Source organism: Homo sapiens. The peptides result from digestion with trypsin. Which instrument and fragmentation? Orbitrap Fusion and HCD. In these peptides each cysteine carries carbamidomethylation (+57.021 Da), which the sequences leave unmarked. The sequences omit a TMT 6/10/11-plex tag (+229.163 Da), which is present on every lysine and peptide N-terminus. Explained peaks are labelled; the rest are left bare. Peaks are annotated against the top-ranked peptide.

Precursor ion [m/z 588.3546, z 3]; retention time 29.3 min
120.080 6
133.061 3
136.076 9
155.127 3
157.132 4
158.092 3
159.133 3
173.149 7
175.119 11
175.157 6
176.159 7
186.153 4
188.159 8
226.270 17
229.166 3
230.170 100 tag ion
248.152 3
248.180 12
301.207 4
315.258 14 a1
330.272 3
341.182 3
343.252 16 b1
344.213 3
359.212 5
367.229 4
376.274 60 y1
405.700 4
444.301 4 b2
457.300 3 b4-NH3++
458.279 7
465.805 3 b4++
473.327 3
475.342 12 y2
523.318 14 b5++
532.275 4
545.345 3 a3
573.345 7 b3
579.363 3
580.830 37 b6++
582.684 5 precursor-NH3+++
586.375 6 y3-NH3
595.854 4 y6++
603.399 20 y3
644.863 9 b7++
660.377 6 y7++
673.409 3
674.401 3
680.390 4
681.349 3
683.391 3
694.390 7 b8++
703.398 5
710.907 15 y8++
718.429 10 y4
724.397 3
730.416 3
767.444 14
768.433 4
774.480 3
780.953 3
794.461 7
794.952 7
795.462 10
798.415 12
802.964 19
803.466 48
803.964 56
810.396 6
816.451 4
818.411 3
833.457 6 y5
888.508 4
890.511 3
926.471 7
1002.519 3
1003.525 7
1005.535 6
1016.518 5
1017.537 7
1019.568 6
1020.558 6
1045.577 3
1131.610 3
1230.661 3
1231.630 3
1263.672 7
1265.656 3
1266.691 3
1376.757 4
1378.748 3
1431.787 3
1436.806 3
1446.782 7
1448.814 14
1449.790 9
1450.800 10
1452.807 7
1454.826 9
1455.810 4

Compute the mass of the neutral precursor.
Result 1762.042 Da; calc: (m/z − 1.00728) × 3.

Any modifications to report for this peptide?
None to report.

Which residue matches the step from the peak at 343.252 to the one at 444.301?
Taking the difference yields 101.049, in agreement with threonine (T), residue mass 101.048.

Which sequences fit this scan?
ITEKDDQVK (prob. 0.99)

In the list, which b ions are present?
b1, b2, b3, b4, b5, b6, b7 and b8.

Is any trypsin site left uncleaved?
The number of missed sites is 1: after K4.